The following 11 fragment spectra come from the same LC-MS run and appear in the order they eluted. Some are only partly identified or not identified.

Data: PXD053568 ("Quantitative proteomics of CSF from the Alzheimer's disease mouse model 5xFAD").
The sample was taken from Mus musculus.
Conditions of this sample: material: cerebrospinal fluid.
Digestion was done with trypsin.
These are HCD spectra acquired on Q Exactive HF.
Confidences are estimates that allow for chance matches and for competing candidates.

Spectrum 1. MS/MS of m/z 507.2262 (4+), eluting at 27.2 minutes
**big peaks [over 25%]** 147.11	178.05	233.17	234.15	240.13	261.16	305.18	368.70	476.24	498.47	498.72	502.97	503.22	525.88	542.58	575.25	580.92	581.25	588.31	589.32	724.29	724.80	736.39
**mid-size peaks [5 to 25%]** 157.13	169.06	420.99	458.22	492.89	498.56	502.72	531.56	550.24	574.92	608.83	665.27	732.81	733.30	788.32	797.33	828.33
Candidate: EGVDDQESLRPSNQQASK with a calcium ion in place of two protons (+37.947 Da) (unlocalised)
Certainty: low
Close rivals: n/a
Fragment annotation: 147.11 = y_1, 581.25 = y_15^3 isotope, 234.15 = y_2, 580.92 = y_15^3, 724.80 = b_13-H2O^2 isotope, 305.18 = y_3, 503.22 = parent-NH3^4 isotope, 724.29 = b_13-H2O^2, 502.97 = parent-NH3^4, 733.30 = b_13^2, 788.32 = b_14-H2O^2, 169.06 = b_2-H2O, 458.22 = internal QESL, 502.72 = parent-H2O^4, 797.33 = b_14^2

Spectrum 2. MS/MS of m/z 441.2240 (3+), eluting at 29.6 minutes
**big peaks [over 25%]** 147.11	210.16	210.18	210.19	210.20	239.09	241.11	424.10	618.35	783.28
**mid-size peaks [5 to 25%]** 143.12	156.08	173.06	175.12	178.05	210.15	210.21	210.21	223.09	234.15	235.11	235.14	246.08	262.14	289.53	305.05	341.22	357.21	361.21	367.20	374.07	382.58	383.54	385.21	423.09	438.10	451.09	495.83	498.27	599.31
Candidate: GDPGGPQLTHVDK isolated at M+1
Certainty: fairly high
Close rivals: n/a
Backbone bonds with an ion: 6 of 12; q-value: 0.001; Protein's organism: Mus musculus
Fragment annotation: 147.11 = y_1, 383.54 = y_11^3, 262.14 = y_2, 361.21 = y_3, 498.27 = y_4, 173.06 = b_2, 599.31 = y_5

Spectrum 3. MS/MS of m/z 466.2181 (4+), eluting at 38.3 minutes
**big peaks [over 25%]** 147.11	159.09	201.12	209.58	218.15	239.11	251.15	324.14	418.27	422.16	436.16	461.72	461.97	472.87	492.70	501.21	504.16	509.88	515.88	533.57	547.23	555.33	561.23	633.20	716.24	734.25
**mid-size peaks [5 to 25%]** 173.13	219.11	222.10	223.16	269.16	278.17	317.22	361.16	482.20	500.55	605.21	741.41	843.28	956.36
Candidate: M(+15.99)D(-18.01)VC(+57.02)ETHLHWHTVAK
Certainty: low
Close rivals: M(+15.99)DVC(+57.02)E(-18.01)THLHWHTVAK (very low); M(+15.99)DVC(+57.02)ET(-18.01)HLHWHTVAK (very low)
Positional isomers that this scan does not fully resolve.
Protein's organism: Mus musculus
Fragment annotation, assuming the first: 633.20 = b_5, 147.11 = y_1, 218.15 = y_2, 461.97 = parent-NH3^4, 159.09 = immonium W, 436.16 = b_7^2, 418.27 = y_4, 561.23 = b_9^2, 504.16 = b_4, 251.15 = internal HL, 734.25 = b_6, 515.88 = b_12^3, 461.72 = parent-H2O^4, 239.11 = internal TH, 555.33 = y_5, 201.12 = y_2-NH3, 716.24 = b_6-H2O, 492.70 = b_8^2, 324.14 = internal HW, 741.41 = y_6, 278.17 = y_5^2, 482.20 = b_11^3, 223.16 = internal HL-CO, 605.21 = a_5, 269.16 = y_5-H2O^2, 317.22 = y_3

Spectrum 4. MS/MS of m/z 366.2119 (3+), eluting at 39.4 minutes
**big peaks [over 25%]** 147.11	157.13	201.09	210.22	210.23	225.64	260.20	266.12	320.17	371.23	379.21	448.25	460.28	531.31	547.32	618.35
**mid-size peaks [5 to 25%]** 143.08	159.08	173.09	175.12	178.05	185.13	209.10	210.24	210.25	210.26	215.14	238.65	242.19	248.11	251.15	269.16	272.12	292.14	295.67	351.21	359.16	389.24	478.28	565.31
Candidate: GAHLVSAAELK isolated at M+1
Certainty: high
Close rivals: n/a
Backbone bonds with an ion: 8 of 10; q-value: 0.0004; Protein's organism: Mus musculus
Fragment annotation: 260.20 = y_2, 460.28 = y_4, 266.12 = b_3, 147.11 = y_1, 371.23 = y_3-H2O, 379.21 = b_4, 618.35 = y_6, 531.31 = y_5, 201.09 = internal AE, 389.24 = y_3, 478.28 = b_5, 272.12 = internal AAE, 248.11 = b_3-H2O, 159.08 = internal SA, 359.16 = internal SAAE, 351.21 = a_4, 251.15 = internal HL, 143.08 = internal AA, 565.31 = b_6, 242.19 = y_2-H2O, 173.09 = internal AE-CO, 209.10 = internal AH

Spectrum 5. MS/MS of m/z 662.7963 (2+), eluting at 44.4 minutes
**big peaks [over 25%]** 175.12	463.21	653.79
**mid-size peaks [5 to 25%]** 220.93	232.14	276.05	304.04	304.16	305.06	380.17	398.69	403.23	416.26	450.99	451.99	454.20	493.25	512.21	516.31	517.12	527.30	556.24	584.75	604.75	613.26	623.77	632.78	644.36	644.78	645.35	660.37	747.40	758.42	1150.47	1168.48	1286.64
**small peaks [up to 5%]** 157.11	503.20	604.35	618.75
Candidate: VNADEVGGEALGR with a calcium ion in place of two protons (+37.947 Da); the site is not settled
Certainty: fairly high
Close rivals: n/a
Fragment annotation: 653.79 = parent-H2O^2, 175.12 = y_1, 527.30 = y_5-H2O, 556.24 = y_11^2, 758.42 = y_8, 1150.47 = b_12, 512.21 = y_10-NH3^2, 604.75 = y_12-NH3^2, 416.26 = y_4, 232.14 = y_2, 613.26 = y_12^2, 157.11 = y_1-H2O

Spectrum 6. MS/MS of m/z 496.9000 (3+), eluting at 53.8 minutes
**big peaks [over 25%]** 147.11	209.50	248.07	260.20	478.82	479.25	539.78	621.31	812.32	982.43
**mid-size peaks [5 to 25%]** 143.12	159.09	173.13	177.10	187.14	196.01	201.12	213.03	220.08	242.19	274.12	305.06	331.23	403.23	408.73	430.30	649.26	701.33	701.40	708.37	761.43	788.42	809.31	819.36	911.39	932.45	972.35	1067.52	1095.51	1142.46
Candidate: SC(+57.02)YFDRDDVALK
Certainty: high
Close rivals: n/a
Error: +4.5 ppm; Backbone bonds with an ion: 8 of 11; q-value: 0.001; Protein's organism: Mus musculus
Fragment annotation: 147.11 = y_1, 621.31 = y_10^2, 260.20 = y_2, 248.07 = b_2, 539.78 = y_9^2, 220.08 = a_2, 430.30 = y_4, 701.33 = y_11^2, 408.73 = y_7^2, 242.19 = y_2-H2O, 331.23 = y_3

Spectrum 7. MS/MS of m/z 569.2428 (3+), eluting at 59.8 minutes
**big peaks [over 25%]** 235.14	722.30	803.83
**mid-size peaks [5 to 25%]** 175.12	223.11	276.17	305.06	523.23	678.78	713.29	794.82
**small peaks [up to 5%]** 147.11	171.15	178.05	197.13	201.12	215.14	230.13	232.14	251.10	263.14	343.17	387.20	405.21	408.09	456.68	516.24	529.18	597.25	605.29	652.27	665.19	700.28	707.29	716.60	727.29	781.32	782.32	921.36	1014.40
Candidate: VYSYYNLEESC(+57.02)TR + a sodium ion in place of a proton (+21.982 Da) (site open)
Certainty: fairly high
Close rivals: n/a
Protein's organism: Mus musculus
Fragment annotation: 722.30 = y_11^2, 803.83 = y_12^2, 235.14 = a_2, 794.82 = y_12-H2O^2, 175.12 = y_1, 678.78 = y_10^2, 713.29 = y_11-H2O^2, 523.23 = y_4, 223.11 = internal YS-CO, 276.17 = y_2, 652.27 = y_5, 263.14 = b_2, 597.25 = y_9^2, 251.10 = internal YS

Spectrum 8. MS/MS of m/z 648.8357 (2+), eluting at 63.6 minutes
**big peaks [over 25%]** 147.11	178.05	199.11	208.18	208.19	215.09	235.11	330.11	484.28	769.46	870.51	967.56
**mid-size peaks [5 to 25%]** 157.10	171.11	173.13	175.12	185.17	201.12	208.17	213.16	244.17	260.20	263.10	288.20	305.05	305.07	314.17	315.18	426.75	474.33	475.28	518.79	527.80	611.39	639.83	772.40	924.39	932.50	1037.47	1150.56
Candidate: C(+39.99)VSPTGTHTLLK
Certainty: medium
Close rivals: n/a
Fragment annotation: 484.28 = y_9^2, 769.46 = y_7, 147.11 = y_1, 967.56 = y_9, 870.51 = y_8, 215.09 = a_2, 330.11 = b_3, 199.11 = internal PT, 527.80 = y_10^2, 171.11 = internal PT-CO, 260.20 = y_2, 611.39 = y_5, 518.79 = y_10-H2O^2, 475.28 = y_9-H2O^2, 639.83 = parent-H2O^2, 924.39 = b_9, 1150.56 = b_11, 474.33 = y_4, 1037.47 = b_10, 426.75 = y_8-H2O^2

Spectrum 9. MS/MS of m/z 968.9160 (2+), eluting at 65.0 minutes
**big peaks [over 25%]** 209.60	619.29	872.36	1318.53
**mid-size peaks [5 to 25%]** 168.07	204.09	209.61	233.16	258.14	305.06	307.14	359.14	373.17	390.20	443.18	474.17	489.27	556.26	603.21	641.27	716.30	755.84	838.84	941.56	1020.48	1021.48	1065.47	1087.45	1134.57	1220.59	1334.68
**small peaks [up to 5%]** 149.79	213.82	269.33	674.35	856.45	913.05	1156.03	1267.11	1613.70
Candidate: FLC(+57.02)TGGVDPYADPNTC(+57.02)K and a sodium ion in place of a proton (+21.982 Da), position not fixed by the fragments
Certainty: low
Close rivals: n/a
Fragment annotation: 619.29 = y_5, 1318.53 = b_12, 872.36 = b_8, 1065.47 = y_9, 233.16 = a_2, 716.30 = y_6-H2O, 307.14 = y_2, 838.84 = y_15^2

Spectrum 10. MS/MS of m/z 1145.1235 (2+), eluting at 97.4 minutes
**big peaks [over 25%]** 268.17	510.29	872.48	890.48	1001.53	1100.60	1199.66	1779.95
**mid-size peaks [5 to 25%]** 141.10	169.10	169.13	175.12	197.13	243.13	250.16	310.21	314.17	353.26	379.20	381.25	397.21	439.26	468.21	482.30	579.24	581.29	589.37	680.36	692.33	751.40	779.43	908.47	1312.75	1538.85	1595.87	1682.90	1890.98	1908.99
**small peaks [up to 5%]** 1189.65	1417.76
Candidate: APVIEPSGPELVVEPGETVTLR
Certainty: high
Close rivals: n/a
Error: +2.7 ppm; Backbone bonds with an ion: 14 of 21; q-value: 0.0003; Protein's organism: Mus musculus
Fragment annotation: 1779.95 = y_17, 872.48 = y_8, 890.48 = y_17^2, 510.29 = b_5, 1100.60 = y_10, 268.17 = b_3, 1001.53 = y_9, 1199.66 = y_11, 381.25 = b_4, 353.26 = a_4, 439.26 = internal PVIE, 1538.85 = y_14, 169.10 = b_2, 482.30 = a_5, 1908.99 = y_18, 310.21 = internal PVI, 197.13 = internal PV, 1595.87 = y_15, 581.29 = internal PSGPEL, 397.21 = internal GPEL, 1312.75 = y_12, 169.13 = internal PV-CO, 1682.90 = y_16, 751.40 = b_8, 589.37 = y_5, 250.16 = b_3-H2O, 141.10 = a_2, 175.12 = y_1, 243.13 = internal IE, 1890.98 = y_18-H2O, 468.21 = internal PSGPE, 1189.65 = b_12, 1417.76 = b_14

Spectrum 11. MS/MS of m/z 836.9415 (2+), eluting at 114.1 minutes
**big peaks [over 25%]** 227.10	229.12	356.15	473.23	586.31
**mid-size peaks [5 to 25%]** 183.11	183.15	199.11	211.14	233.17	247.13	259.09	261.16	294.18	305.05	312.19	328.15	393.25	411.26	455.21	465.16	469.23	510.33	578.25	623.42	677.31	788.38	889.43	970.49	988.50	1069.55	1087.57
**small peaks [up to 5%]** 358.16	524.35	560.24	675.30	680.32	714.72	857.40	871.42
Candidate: LFDSDPITVVLPEEV
Certainty: high
Close rivals: n/a
Error: +4.6 ppm; Backbone bonds with an ion: 9 of 14; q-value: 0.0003; Protein's organism: Mus musculus
Fragment annotation: 473.23 = y_4, 227.10 = internal PE, 356.15 = internal PEE, 586.31 = y_5, 229.12 = y_2-H2O, 199.11 = internal PE-CO, 455.21 = y_4-H2O, 211.14 = internal PI, 294.18 = internal PIT-H2O, 510.33 = internal PITVV, 988.50 = b_9, 233.17 = a_2, 183.15 = internal PI-CO, 312.19 = internal PIT, 578.25 = b_5, 623.42 = internal PITVVL, 411.26 = internal PITV, 469.23 = internal LPEE, 970.49 = b_9-H2O, 788.38 = b_7, 465.16 = internal FDSD, 889.43 = b_8, 261.16 = b_2, 1087.57 = b_10, 247.13 = y_2, 259.09 = internal EE, 1069.55 = b_10-H2O, 871.42 = b_8-H2O, 358.16 = y_3-H2O, 675.30 = b_6, 560.24 = b_5-H2O